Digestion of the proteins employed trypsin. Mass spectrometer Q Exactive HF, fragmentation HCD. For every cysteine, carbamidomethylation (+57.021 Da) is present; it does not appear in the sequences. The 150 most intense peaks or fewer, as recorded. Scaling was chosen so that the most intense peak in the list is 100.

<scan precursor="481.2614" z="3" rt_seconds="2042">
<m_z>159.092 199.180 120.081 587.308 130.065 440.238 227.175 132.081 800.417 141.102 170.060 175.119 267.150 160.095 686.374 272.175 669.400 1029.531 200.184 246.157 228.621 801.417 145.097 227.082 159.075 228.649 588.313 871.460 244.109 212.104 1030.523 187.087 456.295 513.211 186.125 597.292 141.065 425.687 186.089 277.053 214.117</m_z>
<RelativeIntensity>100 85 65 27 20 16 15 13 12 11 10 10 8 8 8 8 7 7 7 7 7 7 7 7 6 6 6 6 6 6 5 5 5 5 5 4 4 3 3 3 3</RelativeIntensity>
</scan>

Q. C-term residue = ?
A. Arginine (R).

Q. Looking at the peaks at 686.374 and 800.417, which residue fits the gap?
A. That is a gap of 114.043, so it matches asparagine (N) (residue mass 114.043).

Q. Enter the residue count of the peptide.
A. Residue count: 13.

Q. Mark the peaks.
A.
175.119  y1 +R
246.157  y2 +A
440.238  y4 +GH
587.308  y5 +F
686.374  y6 +V
800.417  y7 +N
871.460  y8 +A
1029.531  y10 +GT
227.175  b2 +LL
199.180  a2
141.065  internal GT-H2O
159.075  internal GT
186.089  internal AN
186.125  internal NV-CO
214.117  internal NV
244.109  internal WG
120.081  Imm-F
159.092  Imm-W
160.095  Imm-W isotope
200.184  a2 isotope
588.313  y5 isotope
801.417  y7 isotope

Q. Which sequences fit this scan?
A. LLWGTANVFGHAR, probability 0.99

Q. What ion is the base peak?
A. At m/z 159.092: Imm-W, corresponding to the immonium ion of tryptophan.